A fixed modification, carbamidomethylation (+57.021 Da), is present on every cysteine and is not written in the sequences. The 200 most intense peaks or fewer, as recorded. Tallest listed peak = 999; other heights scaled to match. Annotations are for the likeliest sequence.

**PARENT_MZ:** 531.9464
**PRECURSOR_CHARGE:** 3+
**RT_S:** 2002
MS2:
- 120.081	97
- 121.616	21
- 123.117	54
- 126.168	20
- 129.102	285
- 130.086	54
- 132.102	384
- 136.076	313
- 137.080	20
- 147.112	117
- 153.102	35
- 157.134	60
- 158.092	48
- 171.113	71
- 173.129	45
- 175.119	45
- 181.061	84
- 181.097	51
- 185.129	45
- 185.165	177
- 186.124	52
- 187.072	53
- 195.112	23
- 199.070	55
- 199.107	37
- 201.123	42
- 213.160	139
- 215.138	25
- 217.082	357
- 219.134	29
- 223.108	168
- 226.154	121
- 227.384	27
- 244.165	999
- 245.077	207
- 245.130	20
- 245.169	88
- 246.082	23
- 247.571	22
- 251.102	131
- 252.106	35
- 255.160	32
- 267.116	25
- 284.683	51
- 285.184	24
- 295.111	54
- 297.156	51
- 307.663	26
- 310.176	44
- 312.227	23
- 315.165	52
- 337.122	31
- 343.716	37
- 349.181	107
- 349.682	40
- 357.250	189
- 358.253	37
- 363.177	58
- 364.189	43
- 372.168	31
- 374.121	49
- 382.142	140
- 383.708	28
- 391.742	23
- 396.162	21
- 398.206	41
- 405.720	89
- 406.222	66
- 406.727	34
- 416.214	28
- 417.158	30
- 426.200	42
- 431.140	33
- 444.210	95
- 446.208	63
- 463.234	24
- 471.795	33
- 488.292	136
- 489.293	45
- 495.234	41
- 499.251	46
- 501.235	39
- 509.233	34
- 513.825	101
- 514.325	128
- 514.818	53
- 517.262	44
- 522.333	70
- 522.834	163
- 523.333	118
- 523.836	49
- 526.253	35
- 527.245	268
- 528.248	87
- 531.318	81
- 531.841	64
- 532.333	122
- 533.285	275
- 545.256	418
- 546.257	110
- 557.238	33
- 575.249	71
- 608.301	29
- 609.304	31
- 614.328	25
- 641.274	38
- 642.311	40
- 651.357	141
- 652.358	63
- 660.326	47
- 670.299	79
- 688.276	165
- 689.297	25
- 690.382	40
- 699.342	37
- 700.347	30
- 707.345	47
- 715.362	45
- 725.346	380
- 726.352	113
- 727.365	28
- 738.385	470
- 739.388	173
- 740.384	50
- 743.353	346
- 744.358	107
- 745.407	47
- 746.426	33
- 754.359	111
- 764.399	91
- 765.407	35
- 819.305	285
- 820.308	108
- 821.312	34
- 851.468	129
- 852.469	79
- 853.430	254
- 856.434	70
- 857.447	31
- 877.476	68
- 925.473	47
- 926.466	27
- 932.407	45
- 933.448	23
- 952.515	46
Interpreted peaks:
- 244.165: y2
- 738.385: y6
- 545.256: b5
- 725.346: b7-18
- 743.353: b7
- 136.076: immonium Y
- 129.102: y1-18
- 527.245: b5-18
- 357.250: y3
- 739.388: y6 M+1
- 223.108: internal SY-28
- 651.357: y5
- 382.142: internal SYM
- 488.292: y4
- 251.102: internal SY
- 851.468: y7
- 226.154: y2-18
- 147.112: y1
- 726.352: b7-18 M+1
- 546.257: b5 M+1
- 744.358: b7 M+1
- 444.210: b4
- 245.169: y2 M+1
- 528.248: b5-18 M+1
- 852.469: y7 M+1
- 171.113: internal TP-28
- 856.434: b8
- 652.358: y5 M+1
- 363.177: b7-18^2+
- 130.086: y1-17
- 295.111: internal YM
- 187.072: internal GE
- 315.165: b3
- 186.124: b2
- 181.097: internal TP-18
- 297.156: b3-18
- 925.473: b9-18
- 952.515: y8
- 173.129: internal LS-28
- 489.293: y4 M+1
- 715.362: b13-18^2+
- 517.262: a5
- 364.189: internal LSY
- 426.200: b4-18
- 201.123: internal LS
- 642.311: b6
- 358.253: y3 M+1
- 199.107: internal TP
- 252.106: internal SY M+1
- 417.158: internal GEET
- 416.214: a4
- 267.116: internal YM-28
- 215.138: internal TL
- 463.234: b9-18^2+
- 137.080: immonium Y M+1
- 245.130: internal ML
Possible peptides:
- KGEETPTLSYMLPK 99%
Elemental formula: C71H116N16O23S
Calculated monoisotopic mass: 1592.8120 Da
Error: +3.4 ppm
Matched intensity: 53%
Backbone bonds with an ion: 12 of 13
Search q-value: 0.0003
Source protein: Ribonuclease E (rne, P21513)
Species: Escherichia coli

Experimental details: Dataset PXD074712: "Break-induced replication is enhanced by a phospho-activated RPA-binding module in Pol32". Species listed for the study: Escherichia coli and Saccharomyces cerevisiae. Digestion protease: trypsin. Note that the data were acquired on Orbitrap Exploris 480 with HCD fragmentation.